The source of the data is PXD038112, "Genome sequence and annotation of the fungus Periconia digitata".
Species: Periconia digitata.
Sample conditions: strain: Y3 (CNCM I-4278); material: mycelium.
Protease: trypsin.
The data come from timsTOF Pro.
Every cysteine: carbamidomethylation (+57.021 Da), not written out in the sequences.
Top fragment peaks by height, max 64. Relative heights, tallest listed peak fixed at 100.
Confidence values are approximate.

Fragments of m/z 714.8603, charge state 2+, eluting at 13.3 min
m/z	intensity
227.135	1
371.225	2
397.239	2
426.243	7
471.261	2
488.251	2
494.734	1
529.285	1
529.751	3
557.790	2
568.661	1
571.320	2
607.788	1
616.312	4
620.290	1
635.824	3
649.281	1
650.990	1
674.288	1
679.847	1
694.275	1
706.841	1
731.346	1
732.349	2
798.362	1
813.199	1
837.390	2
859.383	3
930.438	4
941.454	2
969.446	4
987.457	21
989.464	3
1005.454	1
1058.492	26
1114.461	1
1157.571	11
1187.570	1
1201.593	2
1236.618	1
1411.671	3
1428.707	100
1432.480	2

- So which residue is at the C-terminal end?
  Lysine, K.

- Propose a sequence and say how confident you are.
  ASLVAGAQDQGHFK (99%)

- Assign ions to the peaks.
  371.23 -> b4, 488.25 -> y4, 529.75 -> y10++, 616.31 -> y5, 635.82 -> y12++, 731.35 -> y6, 930.44 -> y8, 941.45 -> b10, 969.45 -> y9-H2O, 987.46 -> y9, 1058.49 -> y10, 1157.57 -> y11, 1428.71 -> prec